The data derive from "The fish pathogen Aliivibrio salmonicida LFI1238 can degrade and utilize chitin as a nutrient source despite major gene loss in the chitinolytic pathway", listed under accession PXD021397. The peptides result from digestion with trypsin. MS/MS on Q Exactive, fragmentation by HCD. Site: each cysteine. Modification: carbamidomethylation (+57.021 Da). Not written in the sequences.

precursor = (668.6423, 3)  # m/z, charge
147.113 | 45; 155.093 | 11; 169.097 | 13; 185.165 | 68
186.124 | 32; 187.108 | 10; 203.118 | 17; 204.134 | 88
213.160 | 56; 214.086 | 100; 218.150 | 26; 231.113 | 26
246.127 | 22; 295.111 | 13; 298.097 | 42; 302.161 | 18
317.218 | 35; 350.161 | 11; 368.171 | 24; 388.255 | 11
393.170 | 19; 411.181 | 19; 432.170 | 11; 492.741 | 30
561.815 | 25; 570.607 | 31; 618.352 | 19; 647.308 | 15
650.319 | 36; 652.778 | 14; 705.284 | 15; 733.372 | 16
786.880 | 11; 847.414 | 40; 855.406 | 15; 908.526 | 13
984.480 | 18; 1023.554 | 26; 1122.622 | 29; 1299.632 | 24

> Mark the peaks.
y1 (147.11); y2 (204.13); y3 (317.22); y4 (388.26); y6 (618.35); y7 (733.37); y8 (847.41); y9 (984.48); y9++ (492.74); y12 (1299.63); y12++ (650.32); y14++ (786.88); y15++ (855.41); y15+++ (570.61); b2 (295.11); b3 (432.17); b5 (705.28); y2-H2O (186.12); y2-NH3 (187.11); b2-CH4SO (231.11); b3-CH4SO (368.17); p-CH4SO+++ (647.31); internal HCL (411.18)

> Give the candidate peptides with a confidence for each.
1. FM(ox)HCLPAFHNDETALGK - firm